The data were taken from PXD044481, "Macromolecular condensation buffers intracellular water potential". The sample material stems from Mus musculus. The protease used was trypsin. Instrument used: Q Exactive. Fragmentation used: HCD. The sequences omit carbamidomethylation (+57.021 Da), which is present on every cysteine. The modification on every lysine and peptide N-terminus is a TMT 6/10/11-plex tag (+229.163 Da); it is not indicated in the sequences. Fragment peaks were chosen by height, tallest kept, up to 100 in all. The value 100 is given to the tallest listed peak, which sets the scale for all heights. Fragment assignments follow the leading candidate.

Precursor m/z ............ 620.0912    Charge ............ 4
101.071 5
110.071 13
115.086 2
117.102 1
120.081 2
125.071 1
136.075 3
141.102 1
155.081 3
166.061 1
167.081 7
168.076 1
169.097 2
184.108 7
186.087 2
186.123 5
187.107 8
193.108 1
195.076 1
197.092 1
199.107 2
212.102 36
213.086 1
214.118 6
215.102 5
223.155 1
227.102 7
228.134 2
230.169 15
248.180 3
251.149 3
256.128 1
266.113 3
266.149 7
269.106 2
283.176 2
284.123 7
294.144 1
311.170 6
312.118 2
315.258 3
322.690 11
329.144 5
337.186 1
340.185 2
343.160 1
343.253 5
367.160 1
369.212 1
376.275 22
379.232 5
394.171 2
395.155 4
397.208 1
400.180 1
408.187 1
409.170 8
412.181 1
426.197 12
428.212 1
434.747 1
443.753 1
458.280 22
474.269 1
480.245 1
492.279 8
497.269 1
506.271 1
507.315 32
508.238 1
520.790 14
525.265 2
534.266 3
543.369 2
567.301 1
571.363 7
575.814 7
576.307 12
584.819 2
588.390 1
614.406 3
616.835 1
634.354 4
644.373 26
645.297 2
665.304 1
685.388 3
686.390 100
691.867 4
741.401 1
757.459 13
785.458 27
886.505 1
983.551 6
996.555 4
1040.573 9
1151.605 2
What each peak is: 376.28 = y1 +K, 507.32 = y2 +M, 644.37 = y3 +H, 322.69 = y3^2, 757.46 = y4 +L, 379.23 = y4^2, 886.51 = y5 +E, 443.75 = y5^2, 983.55 = y6 +P, 492.28 = y6^2, 1040.57 = y7 +G, 520.79 = y7^2, 584.82 = y8^2 +Q, 634.35 = y9^2 +V, 691.87 = y10^2 +D, 741.40 = y11^2 +V, 343.25 = b1 +L, 458.28 = b2 +D, 571.36 = b3 +I, 686.39 = b4 +D, 785.46 = b5 +V, 996.56 = b7 +PN, 434.75 = y5-H2O^2, 1151.61 = y8-NH3, 575.81 = y8-H2O^2, 576.31 = y8-NH3^2, 315.26 = a1, 543.37 = a3, 155.08 = internal-GP, 184.11 = internal-PN-CO, 186.09 = internal-QG, 186.12 = internal-NV-CO, 187.11 = internal-DV-CO, 199.11 = internal-PE-CO, 212.10 = internal-PN, 214.12 = internal-NV, 215.10 = internal-DV, 223.16 = internal-LH-CO, 227.10 = internal-PE, 228.13 = internal-VQ, 251.15 = internal-LH, 266.11 = internal-GPE-H2O, 269.11 = internal-HM, 284.12 = internal-GPE, 311.17 = internal-VPN, 329.14 = internal-NVD, 340.19 = internal-PEL, 343.16 = internal-DVQ, 397.21 = internal-GPEL, 400.18 = internal-DVQG, 412.18 = internal-QGPE, 426.20 = internal-DVPN, 428.21 = internal-NVDV, 525.27 = internal-PNVDV, 101.07 = Q immonium, 110.07 = H immonium, 230.17 = intact tag
Peptide call: LDIDVPNVDVQGPELHMK
Match probability: 0.99
Modifications: only the fixed ones; Molecular formula: C104[13C]8H183N25[15N]2O33S; Backbone bonds with an ion: 16 of 17; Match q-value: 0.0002; Species: Mus musculus; Order not fixed by the main ion series: P6-N7